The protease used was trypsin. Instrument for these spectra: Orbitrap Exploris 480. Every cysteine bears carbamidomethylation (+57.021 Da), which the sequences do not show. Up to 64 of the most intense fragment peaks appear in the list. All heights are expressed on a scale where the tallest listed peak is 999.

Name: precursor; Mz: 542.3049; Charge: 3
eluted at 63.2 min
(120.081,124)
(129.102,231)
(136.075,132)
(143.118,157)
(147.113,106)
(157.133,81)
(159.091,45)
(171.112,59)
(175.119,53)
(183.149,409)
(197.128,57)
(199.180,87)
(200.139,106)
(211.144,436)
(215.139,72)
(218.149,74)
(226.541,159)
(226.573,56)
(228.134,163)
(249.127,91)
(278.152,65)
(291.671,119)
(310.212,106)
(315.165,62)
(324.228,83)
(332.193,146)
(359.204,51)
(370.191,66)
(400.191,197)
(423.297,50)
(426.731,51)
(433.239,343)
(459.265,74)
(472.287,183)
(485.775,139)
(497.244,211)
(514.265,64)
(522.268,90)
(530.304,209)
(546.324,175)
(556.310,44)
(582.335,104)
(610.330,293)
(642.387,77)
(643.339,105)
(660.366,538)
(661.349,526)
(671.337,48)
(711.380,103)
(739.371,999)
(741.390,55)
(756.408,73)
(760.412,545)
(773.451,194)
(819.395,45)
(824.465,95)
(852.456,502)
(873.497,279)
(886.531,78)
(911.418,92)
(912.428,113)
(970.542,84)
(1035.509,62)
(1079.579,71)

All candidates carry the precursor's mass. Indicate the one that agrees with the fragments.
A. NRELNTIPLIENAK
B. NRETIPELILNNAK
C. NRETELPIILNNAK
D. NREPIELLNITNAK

Option D, NREPIELLNITNAK. b and y ions with a match: 4 for A, 5 for B, 4 for C and 17 for D.

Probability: 99%
Fragment ions: 129.10 is y1-H2O | 147.11 is y1 | 197.13 is IT-H2O internal | 200.14 is y2-H2O | 215.14 is IT internal | 218.15 is y2 | 228.13 is LN internal | 249.13 is b4++ | 315.17 is y3-NH3 | 332.19 is y3 | 370.19 is b6++ | 400.19 is b3 | 426.73 is b7++ | 433.24 is y4 | 497.24 is b4 | 546.32 is y5 | 582.34 is a5 | 610.33 is b5 | 643.34 is y6-NH3 | 660.37 is y6 | 711.38 is a6 | 739.37 is b6 | 773.45 is y7 | 824.47 is a7 | 852.46 is b7 | 886.53 is y8 | 1079.58 is b9
Further peaks fit a co-eluting peptide: LPIVMAVANR (2+), giving 175.12 is y1 | 211.14 is b2 | 324.23 is b3 | 423.30 is b4 | 459.27 is y4 | 530.30 is y5 | 760.41 is y7 | 873.50 is y8 | 970.54 is y9